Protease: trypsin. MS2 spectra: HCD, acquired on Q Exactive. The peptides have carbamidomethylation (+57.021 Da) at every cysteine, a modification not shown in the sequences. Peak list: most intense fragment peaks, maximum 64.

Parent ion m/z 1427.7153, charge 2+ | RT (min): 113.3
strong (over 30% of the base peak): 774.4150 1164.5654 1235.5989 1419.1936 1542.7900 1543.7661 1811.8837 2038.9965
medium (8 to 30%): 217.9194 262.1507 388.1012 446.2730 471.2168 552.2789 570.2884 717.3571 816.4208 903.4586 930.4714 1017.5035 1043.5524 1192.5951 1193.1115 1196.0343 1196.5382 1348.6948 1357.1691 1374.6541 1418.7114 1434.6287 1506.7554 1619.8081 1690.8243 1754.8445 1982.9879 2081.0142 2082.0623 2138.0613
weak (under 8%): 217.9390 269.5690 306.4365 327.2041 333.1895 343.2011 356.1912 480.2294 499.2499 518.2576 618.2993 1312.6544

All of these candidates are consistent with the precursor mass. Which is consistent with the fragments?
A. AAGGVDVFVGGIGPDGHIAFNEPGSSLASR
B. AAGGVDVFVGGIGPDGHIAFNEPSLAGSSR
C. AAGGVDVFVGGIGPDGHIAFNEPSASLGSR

A.

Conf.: high, 99%
Fragment ions: y(2) 262.1507, internal-VGGI 327.2041, y(3) 333.1895, b(5) 356.1912, y(4) 446.2730, b(6) 471.2168, b(7)-H2O 552.2789, b(7) 570.2884, b(8) 717.3571, y(8) 774.4150, b(9) 816.4208, y(9) 903.4586, b(11) 930.4714, y(10) 1017.5035, b(12) 1043.5524, y(11) 1164.5654, y(24)++ 1192.5951, y(12) 1235.5989, b(15) 1312.6544, y(13) 1348.6948, p-H2O++ 1418.7114, p-NH3++ 1419.1936, b(17) 1506.7554, y(15) 1542.7900, b(18) 1619.8081, b(19) 1690.8243, y(17) 1754.8445, y(18) 1811.8837, y(21) 2038.9965, b(22) 2081.0142, y(22) 2138.0613